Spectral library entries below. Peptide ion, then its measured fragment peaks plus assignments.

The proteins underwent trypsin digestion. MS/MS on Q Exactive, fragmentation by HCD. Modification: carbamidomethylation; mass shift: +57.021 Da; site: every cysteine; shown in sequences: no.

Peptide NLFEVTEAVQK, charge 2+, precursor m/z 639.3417
327.201 ... 118
342.951 ... 134
363.643 ... 117
374.238 ... 152 = y3
375.203 ... 424 = b3
401.202 ... 160 = VTEA internal
441.197 ... 143
445.277 ... 278 = y4
531.284 ... 119
574.321 ... 128 = y5
587.808 ... 115
665.685 ... 121
675.366 ... 617 = y6
679.344 ... 126
689.370 ... 171
759.386 ... 196
774.434 ... 550 = y7
776.395 ... 326
818.444 ... 154
819.443 ... 161
847.442 ... 224
885.471 ... 141 = y8-H2O
903.480 ... 581 = y8
922.457 ... 180
1038.486 ... 137
1050.542 ... 999 = y9
Certainty: 99%